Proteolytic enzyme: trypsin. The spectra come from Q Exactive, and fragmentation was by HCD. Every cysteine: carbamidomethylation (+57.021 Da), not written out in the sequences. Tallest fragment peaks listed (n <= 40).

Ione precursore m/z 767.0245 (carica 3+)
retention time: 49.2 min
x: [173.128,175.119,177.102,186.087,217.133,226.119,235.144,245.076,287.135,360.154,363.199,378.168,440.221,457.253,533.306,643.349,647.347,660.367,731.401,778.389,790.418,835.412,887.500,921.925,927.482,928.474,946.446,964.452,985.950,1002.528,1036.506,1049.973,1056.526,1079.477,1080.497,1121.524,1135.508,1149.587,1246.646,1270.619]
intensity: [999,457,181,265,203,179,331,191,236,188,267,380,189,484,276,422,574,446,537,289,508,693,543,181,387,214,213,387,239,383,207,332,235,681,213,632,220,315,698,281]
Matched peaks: a2 (173.128), y1 (175.119), internal-DE (245.076), y3 (363.199), y5 (533.306), y6 (647.347), y7 (778.389), y8 (835.412), y9-H2O (946.446), y9 (964.452), y18^2 (985.950), y19^2 (1049.973), y10 (1079.477), b10 (1121.524)
Putative peptide: SIQEYRDTAGVDEGMNGLSTR
Reliability: 0.99
Intensity explained: 43%; Bond coverage: 11 of 20; Measured neutral mass: 2298.052 Da; Order taken from the database: S1-I2, E4-G10, G17-L18, S19-T20